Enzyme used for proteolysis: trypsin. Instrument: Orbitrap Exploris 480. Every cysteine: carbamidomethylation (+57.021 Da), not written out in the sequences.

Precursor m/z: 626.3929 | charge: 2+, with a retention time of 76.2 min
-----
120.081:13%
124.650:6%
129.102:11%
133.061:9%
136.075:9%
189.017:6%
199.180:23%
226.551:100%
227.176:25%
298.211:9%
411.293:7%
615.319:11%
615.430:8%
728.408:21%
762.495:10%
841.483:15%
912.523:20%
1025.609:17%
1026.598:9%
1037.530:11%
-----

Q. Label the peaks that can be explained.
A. 199.180 [a2] | 227.176 [b2] | 298.211 [int(LIA)] | 411.293 [b4] | 615.319 [y5] | 728.408 [y6] | 841.483 [y7] | 912.523 [y8] | 1025.609 [y9]

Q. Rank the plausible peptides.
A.
- LLIAILQNTPR: 0.99

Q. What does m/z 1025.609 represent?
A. Identity of m/z 1025.609: y9 - the last 9 residues (IAILQNTPR), charge 1+.